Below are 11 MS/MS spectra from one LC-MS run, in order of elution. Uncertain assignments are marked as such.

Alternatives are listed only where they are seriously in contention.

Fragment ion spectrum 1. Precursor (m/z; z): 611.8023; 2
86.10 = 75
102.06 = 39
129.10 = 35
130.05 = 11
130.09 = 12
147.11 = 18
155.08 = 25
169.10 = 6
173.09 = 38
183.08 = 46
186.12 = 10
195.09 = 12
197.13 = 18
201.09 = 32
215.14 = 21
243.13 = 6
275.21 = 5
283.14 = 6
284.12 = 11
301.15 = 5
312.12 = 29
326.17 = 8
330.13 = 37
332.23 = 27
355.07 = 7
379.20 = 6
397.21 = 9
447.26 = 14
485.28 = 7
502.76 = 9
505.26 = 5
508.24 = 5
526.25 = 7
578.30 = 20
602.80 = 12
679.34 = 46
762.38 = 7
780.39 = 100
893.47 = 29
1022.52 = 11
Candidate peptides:
1. EAEITTMDGKK - 99%
PTMs: none
Monoisotopic mass: 1221.5911 Da
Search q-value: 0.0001
Explained peaks:
86.10 = 75 <imm L/I>
102.06 = 39 <a1>
129.10 = 35 <y1-H2O>
130.05 = 11 <?>
130.09 = 12 <y1-NH3>
147.11 = 18 <y1>
155.08 = 25 <?>
169.10 = 6 <?>
173.09 = 38 <a2>
183.08 = 46 <b2-H2O>
186.12 = 10 <int GK>
195.09 = 12 <?>
197.13 = 18 <int IT-H2O>
201.09 = 32 <b2>
215.14 = 21 <int IT>
243.13 = 6 <int EI>
275.21 = 5 <y2>
283.14 = 6 <?>
284.12 = 11 <?>
301.15 = 5 <int DGK>
312.12 = 29 <b3-H2O>
326.17 = 8 <?>
330.13 = 37 <b3>
332.23 = 27 <y3>
355.07 = 7 <?>
379.20 = 6 <?>
397.21 = 9 <?>
447.26 = 14 <y4>
485.28 = 7 <?>
502.76 = 9 <y9-H2O^2>
505.26 = 5 <?>
508.24 = 5 <?>
526.25 = 7 <b5-H2O>
578.30 = 20 <y5>
602.80 = 12 <p-H2O^2>
679.34 = 46 <y6>
762.38 = 7 <y7-H2O>
780.39 = 100 <y7>
893.47 = 29 <y8>
1022.52 = 11 <y9>

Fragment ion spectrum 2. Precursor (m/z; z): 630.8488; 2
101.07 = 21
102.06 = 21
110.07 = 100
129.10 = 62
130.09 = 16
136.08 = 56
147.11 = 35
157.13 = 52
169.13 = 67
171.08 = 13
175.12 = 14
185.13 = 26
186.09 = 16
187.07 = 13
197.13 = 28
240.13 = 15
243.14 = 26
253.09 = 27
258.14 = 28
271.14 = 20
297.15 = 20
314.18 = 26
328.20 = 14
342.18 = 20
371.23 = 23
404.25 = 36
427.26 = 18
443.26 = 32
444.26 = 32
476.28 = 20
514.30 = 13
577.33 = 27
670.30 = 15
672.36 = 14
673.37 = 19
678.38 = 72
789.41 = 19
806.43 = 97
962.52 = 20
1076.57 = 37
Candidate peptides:
1. LAGGGVQTTTVTR - 99%
PTMs: none
Monoisotopic mass: 1259.6834 Da
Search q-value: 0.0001
Taxon: Sparus aurata
Explained peaks:
101.07 = 21 <imm Q>
102.06 = 21 <?>
110.07 = 100 <?>
129.10 = 62 <?>
130.09 = 16 <?>
136.08 = 56 <?>
147.11 = 35 <?>
157.13 = 52 <a2>
169.13 = 67 <?>
171.08 = 13 <?>
175.12 = 14 <y1>
185.13 = 26 <b2>
186.09 = 16 <int AGG>
187.07 = 13 <?>
197.13 = 28 <?>
240.13 = 15 <?>
243.14 = 26 <?>
253.09 = 27 <?>
258.14 = 28 <?>
271.14 = 20 <int GGGV>
297.15 = 20 <?>
314.18 = 26 <?>
328.20 = 14 <?>
342.18 = 20 <int GGVQ>
371.23 = 23 <?>
404.25 = 36 <?>
427.26 = 18 <?>
443.26 = 32 <?>
444.26 = 32 <?>
476.28 = 20 <y4>
514.30 = 13 <?>
577.33 = 27 <y5>
670.30 = 15 <?>
672.36 = 14 <?>
673.37 = 19 <?>
678.38 = 72 <y6>
789.41 = 19 <y7-NH3>
806.43 = 97 <y7>
962.52 = 20 <y9>
1076.57 = 37 <y11>

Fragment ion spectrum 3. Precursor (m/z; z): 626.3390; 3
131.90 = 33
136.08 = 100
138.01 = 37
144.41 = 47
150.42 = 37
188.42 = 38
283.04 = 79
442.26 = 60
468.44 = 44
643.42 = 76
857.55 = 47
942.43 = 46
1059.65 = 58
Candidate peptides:
1. LYPEEGETTTILNIKR - 60%
Explained peaks:
131.90 = 33 <?>
136.08 = 100 <imm Y>
138.01 = 37 <?>
144.41 = 47 <?>
150.42 = 37 <?>
188.42 = 38 <?>
283.04 = 79 <?>
442.26 = 60 <?>
468.44 = 44 <?>
643.42 = 76 <y5>
857.55 = 47 <y7>
942.43 = 46 <?>
1059.65 = 58 <y9>

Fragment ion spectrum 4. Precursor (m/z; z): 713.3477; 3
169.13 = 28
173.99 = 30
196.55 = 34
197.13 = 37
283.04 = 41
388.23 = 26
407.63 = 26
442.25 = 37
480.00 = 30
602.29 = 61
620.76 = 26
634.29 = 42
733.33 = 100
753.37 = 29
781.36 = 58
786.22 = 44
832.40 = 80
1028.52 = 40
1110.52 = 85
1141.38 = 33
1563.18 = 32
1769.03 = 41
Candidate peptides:
1. RYEQGFITDPVVMSPNER - 90%
PTMs: none
Monoisotopic mass: 2137.0262 Da
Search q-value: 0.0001
Taxon: Sparus aurata
Explained peaks:
169.13 = 28 <int PV-CO>
173.99 = 30 <?>
196.55 = 34 <?>
197.13 = 37 <int PV>
283.04 = 41 <?>
388.23 = 26 <?>
407.63 = 26 <?>
442.25 = 37 <?>
480.00 = 30 <?>
602.29 = 61 <y5>
620.76 = 26 <?>
634.29 = 42 <b5>
733.33 = 100 <y6>
753.37 = 29 <a6>
781.36 = 58 <b6>
786.22 = 44 <?>
832.40 = 80 <y7>
1028.52 = 40 <y9>
1110.52 = 85 <b9>
1141.38 = 33 <?>
1563.18 = 32 <?>
1769.03 = 41 <?>

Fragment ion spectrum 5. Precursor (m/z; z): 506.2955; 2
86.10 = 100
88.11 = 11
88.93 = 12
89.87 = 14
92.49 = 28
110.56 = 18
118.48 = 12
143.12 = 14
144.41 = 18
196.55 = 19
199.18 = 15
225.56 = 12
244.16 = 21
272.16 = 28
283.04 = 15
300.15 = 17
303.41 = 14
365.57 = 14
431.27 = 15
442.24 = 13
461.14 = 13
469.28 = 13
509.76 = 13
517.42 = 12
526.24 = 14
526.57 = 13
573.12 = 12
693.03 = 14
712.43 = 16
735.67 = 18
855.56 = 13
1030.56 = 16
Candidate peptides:
1. TPTPKTPAAK - 60%
Explained peaks:
86.10 = 100 <?>
88.11 = 11 <?>
88.93 = 12 <?>
89.87 = 14 <?>
92.49 = 28 <?>
110.56 = 18 <?>
118.48 = 12 <?>
143.12 = 14 <?>
144.41 = 18 <?>
196.55 = 19 <?>
199.18 = 15 <?>
225.56 = 12 <?>
244.16 = 21 <?>
272.16 = 28 <a3>
283.04 = 15 <?>
300.15 = 17 <b3>
303.41 = 14 <?>
365.57 = 14 <?>
431.27 = 15 <?>
442.24 = 13 <?>
461.14 = 13 <?>
469.28 = 13 <y5-H2O>
509.76 = 13 <?>
517.42 = 12 <?>
526.24 = 14 <?>
526.57 = 13 <?>
573.12 = 12 <?>
693.03 = 14 <?>
712.43 = 16 <y7>
735.67 = 18 <?>
855.56 = 13 <?>
1030.56 = 16 <?>

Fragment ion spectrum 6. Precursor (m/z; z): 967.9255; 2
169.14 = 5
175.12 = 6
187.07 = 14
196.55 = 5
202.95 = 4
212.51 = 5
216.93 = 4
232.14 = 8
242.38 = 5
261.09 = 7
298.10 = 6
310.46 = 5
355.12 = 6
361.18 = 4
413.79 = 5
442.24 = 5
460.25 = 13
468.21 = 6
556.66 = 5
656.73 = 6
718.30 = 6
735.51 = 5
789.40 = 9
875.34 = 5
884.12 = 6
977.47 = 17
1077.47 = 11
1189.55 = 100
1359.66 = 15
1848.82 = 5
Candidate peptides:
1. MEEGEGLPDGMTLDVEGR - 99%
PTMs: none
Monoisotopic mass: 1933.8397 Da
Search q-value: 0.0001
Taxon: Sparus aurata
Explained peaks:
169.14 = 5 <?>
175.12 = 6 <y1>
187.07 = 14 <int EG>
196.55 = 5 <?>
202.95 = 4 <?>
212.51 = 5 <?>
216.93 = 4 <?>
232.14 = 8 <y2>
242.38 = 5 <?>
261.09 = 7 <b2>
298.10 = 6 <?>
310.46 = 5 <?>
355.12 = 6 <?>
361.18 = 4 <y3>
413.79 = 5 <?>
442.24 = 5 <y4-H2O>
460.25 = 13 <y4>
468.21 = 6 <?>
556.66 = 5 <?>
656.73 = 6 <?>
718.30 = 6 <?>
735.51 = 5 <?>
789.40 = 9 <y7>
875.34 = 5 <?>
884.12 = 6 <?>
977.47 = 17 <y9>
1077.47 = 11 <?>
1189.55 = 100 <y11>
1359.66 = 15 <y13>
1848.82 = 5 <?>

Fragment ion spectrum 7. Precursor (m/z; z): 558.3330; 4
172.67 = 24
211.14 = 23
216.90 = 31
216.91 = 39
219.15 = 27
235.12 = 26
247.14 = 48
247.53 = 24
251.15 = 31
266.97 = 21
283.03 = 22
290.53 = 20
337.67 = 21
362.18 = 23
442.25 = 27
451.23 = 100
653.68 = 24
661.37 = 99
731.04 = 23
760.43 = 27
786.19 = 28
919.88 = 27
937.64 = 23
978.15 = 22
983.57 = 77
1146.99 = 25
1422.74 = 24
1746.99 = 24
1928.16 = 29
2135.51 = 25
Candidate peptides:
1. HIEAPLVFVIKPHIVGYAVK - 90%
PTMs: none
Monoisotopic mass: 2229.3038 Da
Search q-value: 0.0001
Taxon: Sparus aurata
Explained peaks:
172.67 = 24 <?>
211.14 = 23 <?>
216.90 = 31 <?>
216.91 = 39 <?>
219.15 = 27 <?>
235.12 = 26 <?>
247.14 = 48 <?>
247.53 = 24 <?>
251.15 = 31 <b2>
266.97 = 21 <?>
283.03 = 22 <?>
290.53 = 20 <?>
337.67 = 21 <?>
362.18 = 23 <b3-H2O>
442.25 = 27 <?>
451.23 = 100 <b4>
653.68 = 24 <?>
661.37 = 99 <b6>
731.04 = 23 <?>
760.43 = 27 <b7>
786.19 = 28 <?>
919.88 = 27 <?>
937.64 = 23 <?>
978.15 = 22 <?>
983.57 = 77 <y9>
1146.99 = 25 <?>
1422.74 = 24 <?>
1746.99 = 24 <?>
1928.16 = 29 <?>
2135.51 = 25 <?>

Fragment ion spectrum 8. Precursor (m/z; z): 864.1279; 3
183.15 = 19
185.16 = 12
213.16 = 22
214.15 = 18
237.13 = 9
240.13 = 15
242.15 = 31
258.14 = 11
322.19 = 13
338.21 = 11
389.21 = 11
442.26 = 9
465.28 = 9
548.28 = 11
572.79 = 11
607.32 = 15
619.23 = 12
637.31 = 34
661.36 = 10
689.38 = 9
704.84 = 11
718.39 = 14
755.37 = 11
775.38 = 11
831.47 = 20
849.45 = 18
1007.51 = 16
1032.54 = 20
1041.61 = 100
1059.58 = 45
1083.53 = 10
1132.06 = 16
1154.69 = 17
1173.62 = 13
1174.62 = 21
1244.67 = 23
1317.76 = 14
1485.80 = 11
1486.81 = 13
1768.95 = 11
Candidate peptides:
1. VIVHDDTLNHEYLPILGLPEFR - 99%
PTMs: none
Monoisotopic mass: 2589.3591 Da
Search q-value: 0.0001
Taxon: Sparus aurata
Explained peaks:
183.15 = 19 <?>
185.16 = 12 <a2>
213.16 = 22 <b2>
214.15 = 18 <?>
237.13 = 9 <int VH>
240.13 = 15 <?>
242.15 = 31 <?>
258.14 = 11 <?>
322.19 = 13 <y2>
338.21 = 11 <?>
389.21 = 11 <?>
442.26 = 9 <?>
465.28 = 9 <?>
548.28 = 11 <y4>
572.79 = 11 <b10^2>
607.32 = 15 <?>
619.23 = 12 <?>
637.31 = 34 <b11^2>
661.36 = 10 <y5>
689.38 = 9 <?>
704.84 = 11 <?>
718.39 = 14 <y6>
755.37 = 11 <?>
775.38 = 11 <b13^2>
831.47 = 20 <y7>
849.45 = 18 <y14^2>
1007.51 = 16 <b9>
1032.54 = 20 <?>
1041.61 = 100 <y9>
1059.58 = 45 <?>
1083.53 = 10 <?>
1132.06 = 16 <?>
1154.69 = 17 <y10>
1173.62 = 13 <?>
1174.62 = 21 <?>
1244.67 = 23 <?>
1317.76 = 14 <y11>
1485.80 = 11 <?>
1486.81 = 13 <?>
1768.95 = 11 <?>

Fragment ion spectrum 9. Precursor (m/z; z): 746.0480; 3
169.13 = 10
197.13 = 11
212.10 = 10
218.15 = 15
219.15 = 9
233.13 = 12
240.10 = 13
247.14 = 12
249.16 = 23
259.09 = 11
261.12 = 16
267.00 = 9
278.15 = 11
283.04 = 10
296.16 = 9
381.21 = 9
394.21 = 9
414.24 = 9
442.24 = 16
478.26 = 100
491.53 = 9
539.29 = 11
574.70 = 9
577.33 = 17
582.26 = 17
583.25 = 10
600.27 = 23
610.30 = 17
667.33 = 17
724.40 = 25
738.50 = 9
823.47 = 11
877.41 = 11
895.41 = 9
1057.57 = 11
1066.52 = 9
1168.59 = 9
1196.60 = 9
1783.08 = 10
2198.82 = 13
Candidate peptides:
1. QQQQSPPTLEEFVFVPYAK - 90%
PTMs: none
Monoisotopic mass: 2235.1212 Da
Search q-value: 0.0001
Taxon: Sparus aurata
Explained peaks:
169.13 = 10 <int VP-CO>
197.13 = 11 <int VP>
212.10 = 10 <?>
218.15 = 15 <y2>
219.15 = 9 <int FV-CO>
233.13 = 12 <int PY-CO>
240.10 = 13 <b2-NH3>
247.14 = 12 <int FV>
249.16 = 23 <?>
259.09 = 11 <int EE>
261.12 = 16 <int PY>
267.00 = 9 <?>
278.15 = 11 <int PPT-H2O>
283.04 = 10 <?>
296.16 = 9 <int PPT>
381.21 = 9 <y3>
394.21 = 9 <int FVF>
414.24 = 9 <?>
442.24 = 16 <?>
478.26 = 100 <y4>
491.53 = 9 <?>
539.29 = 11 <?>
574.70 = 9 <?>
577.33 = 17 <y5>
582.26 = 17 <b5-H2O>
583.25 = 10 <b5-NH3>
600.27 = 23 <b5>
610.30 = 17 <?>
667.33 = 17 <int PPTLEE>
724.40 = 25 <y6>
738.50 = 9 <?>
823.47 = 11 <y7>
877.41 = 11 <b8-H2O>
895.41 = 9 <b8>
1057.57 = 11 <?>
1066.52 = 9 <?>
1168.59 = 9 <?>
1196.60 = 9 <?>
1783.08 = 10 <?>
2198.82 = 13 <?>

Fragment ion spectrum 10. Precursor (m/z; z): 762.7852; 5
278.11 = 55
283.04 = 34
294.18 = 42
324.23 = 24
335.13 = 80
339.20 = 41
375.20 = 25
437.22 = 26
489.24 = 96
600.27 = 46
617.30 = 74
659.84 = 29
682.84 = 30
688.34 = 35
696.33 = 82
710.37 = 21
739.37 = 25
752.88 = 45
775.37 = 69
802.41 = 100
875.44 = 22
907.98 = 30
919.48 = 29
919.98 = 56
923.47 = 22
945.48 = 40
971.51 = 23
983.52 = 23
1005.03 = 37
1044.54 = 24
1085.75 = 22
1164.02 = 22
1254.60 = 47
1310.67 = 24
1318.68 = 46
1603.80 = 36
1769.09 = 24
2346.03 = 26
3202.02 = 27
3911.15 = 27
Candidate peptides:
1. SPILFLHSEDDHLVPIQVAEQMHEVAVSAQNAER - 90%
PTMs: none
Monoisotopic mass: 3808.8843 Da
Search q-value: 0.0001
Explained peaks:
278.11 = 55 <?>
283.04 = 34 <?>
294.18 = 42 <?>
324.23 = 24 <int PIL>
335.13 = 80 <?>
339.20 = 41 <int PIQ>
375.20 = 25 <y3>
437.22 = 26 <int HEVA>
489.24 = 96 <y4>
600.27 = 46 <y5-NH3>
617.30 = 74 <y5>
659.84 = 29 <?>
682.84 = 30 <?>
688.34 = 35 <y6>
696.33 = 82 <b12^2>
710.37 = 21 <?>
739.37 = 25 <?>
752.88 = 45 <b13^2>
775.37 = 69 <y7>
802.41 = 100 <b14^2>
875.44 = 22 <?>
907.98 = 30 <?>
919.48 = 29 <?>
919.98 = 56 <?>
923.47 = 22 <?>
945.48 = 40 <y9>
971.51 = 23 <b17^2>
983.52 = 23 <?>
1005.03 = 37 <?>
1044.54 = 24 <y10>
1085.75 = 22 <?>
1164.02 = 22 <?>
1254.60 = 47 <b11>
1310.67 = 24 <?>
1318.68 = 46 <?>
1603.80 = 36 <b14>
1769.09 = 24 <?>
2346.03 = 26 <?>
3202.02 = 27 <?>
3911.15 = 27 <?>

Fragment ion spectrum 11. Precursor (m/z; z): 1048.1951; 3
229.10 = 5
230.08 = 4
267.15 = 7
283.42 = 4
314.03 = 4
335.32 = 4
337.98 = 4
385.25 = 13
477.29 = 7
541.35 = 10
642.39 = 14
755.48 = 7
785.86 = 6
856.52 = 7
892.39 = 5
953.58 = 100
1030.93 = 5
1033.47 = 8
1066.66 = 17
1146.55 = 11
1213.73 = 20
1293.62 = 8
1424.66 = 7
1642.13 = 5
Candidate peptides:
1. ADNTIFAHYIFMDNEFFLPTITGVPLR - 90%
PTMs: none
Monoisotopic mass: 3141.5634 Da
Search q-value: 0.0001
Explained peaks:
229.10 = 5 <?>
230.08 = 4 <int DN>
267.15 = 7 <?>
283.42 = 4 <?>
314.03 = 4 <?>
335.32 = 4 <?>
337.98 = 4 <?>
385.25 = 13 <y3>
477.29 = 7 <y9^2>
541.35 = 10 <y5>
642.39 = 14 <y6>
755.48 = 7 <y7>
785.86 = 6 <?>
856.52 = 7 <y8>
892.39 = 5 <?>
953.58 = 100 <y9>
1030.93 = 5 <?>
1033.47 = 8 <b9>
1066.66 = 17 <y10>
1146.55 = 11 <b10>
1213.73 = 20 <y11>
1293.62 = 8 <b11>
1424.66 = 7 <b12>
1642.13 = 5 <?>

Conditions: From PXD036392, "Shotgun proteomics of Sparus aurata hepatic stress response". Organism(s): Sparus aurata. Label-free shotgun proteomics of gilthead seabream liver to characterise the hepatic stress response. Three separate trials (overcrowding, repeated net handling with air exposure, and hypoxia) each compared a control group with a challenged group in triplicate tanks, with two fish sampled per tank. Sample conditions: material: liver; trial: overcrowding; time: 54 days. Proteins were proteolysed with trypsin. Spectra from Q Exactive.